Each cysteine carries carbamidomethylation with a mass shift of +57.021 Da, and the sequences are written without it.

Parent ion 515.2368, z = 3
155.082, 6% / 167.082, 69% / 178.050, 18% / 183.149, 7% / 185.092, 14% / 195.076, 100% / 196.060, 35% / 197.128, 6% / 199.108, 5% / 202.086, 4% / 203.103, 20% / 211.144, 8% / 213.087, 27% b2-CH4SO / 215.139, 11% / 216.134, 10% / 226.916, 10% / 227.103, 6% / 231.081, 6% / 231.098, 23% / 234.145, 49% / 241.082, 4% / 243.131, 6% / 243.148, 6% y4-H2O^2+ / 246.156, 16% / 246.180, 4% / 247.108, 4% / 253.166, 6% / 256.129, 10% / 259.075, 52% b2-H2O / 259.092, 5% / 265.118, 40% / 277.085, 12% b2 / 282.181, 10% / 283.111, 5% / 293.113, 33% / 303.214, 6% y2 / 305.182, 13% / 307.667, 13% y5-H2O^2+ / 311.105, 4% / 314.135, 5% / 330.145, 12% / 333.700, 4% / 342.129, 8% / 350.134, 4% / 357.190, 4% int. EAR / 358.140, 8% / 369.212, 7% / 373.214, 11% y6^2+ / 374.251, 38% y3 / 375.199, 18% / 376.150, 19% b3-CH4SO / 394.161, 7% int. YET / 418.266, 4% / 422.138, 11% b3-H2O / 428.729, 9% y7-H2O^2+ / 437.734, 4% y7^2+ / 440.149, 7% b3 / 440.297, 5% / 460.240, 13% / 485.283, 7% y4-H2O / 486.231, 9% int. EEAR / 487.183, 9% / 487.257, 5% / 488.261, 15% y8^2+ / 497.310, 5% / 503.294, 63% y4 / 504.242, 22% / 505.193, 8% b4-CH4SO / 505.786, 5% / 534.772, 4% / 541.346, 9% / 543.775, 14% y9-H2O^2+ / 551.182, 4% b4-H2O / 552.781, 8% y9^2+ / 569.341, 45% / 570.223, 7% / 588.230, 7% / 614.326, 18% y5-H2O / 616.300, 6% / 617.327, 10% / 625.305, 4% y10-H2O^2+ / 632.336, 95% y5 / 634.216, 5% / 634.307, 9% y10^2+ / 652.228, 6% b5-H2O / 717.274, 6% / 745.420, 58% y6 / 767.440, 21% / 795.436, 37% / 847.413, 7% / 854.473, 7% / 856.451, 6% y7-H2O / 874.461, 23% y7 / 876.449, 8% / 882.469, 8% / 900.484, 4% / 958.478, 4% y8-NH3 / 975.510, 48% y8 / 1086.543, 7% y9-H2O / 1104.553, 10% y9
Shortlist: {"EM(ox)YETELEEARK": 0.99}
Elemental formula: C64H102N16O26S; Mass error: +0.9 ppm; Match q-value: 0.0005; Measured neutral mass: 1542.689 Da; Residues the ladder does not order: E1-M2, R11-K12

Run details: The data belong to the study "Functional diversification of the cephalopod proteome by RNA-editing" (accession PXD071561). Sample from Doryteuthis pealeii. The proteins were cleaved with trypsin. Acquired on Orbitrap Exploris 480 with HCD.